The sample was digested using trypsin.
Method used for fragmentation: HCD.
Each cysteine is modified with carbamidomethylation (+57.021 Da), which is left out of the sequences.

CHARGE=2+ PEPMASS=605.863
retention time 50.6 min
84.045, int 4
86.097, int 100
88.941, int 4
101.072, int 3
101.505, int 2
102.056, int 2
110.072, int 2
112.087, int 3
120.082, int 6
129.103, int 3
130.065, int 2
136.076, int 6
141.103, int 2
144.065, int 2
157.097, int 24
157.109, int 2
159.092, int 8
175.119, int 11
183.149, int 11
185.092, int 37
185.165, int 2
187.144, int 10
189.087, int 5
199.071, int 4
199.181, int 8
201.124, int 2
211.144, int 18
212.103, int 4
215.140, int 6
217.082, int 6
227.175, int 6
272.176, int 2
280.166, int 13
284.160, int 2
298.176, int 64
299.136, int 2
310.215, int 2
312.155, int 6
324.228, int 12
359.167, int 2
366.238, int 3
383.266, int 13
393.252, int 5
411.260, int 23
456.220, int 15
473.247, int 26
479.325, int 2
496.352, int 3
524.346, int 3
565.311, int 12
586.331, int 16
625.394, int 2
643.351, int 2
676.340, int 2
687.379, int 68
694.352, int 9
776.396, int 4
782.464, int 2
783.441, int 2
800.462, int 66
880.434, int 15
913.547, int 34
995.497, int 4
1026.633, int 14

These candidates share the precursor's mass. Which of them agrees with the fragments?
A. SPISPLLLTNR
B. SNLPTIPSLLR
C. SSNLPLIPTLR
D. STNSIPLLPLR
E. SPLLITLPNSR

Best fit: E
How many b and y ions match? 5 for A, 1 for B, 1 for C, 2 for D and 12 for E.

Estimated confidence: 0.99
Fragment matches: 86.10 = imm. L/I, 687.38 = y6, 800.46 = y7, 298.18 = b3, 185.09 = b2, 913.55 = y8, 473.25 = y4, 157.10 = a2, 411.26 = b4, 211.14 = int PL, 586.33 = y5, 456.22 = y4-NH3, 1026.63 = y9, 280.17 = b3-H2O, 383.27 = a4, 324.23 = int PLL, 183.15 = int PL-CO, 175.12 = y1, 187.14 = int IT-CO, 199.18 = int LL-CO, 215.14 = int IT, 227.18 = int LL, 393.25 = b4-H2O, 212.10 = int PN, 496.35 = a5, 112.09 = imm. R-NH3, 524.35 = b5, 783.44 = y7-NH3, 359.17 = y3-NH3, 625.39 = b6, 157.11 = y1-H2O, 299.14 = int PNS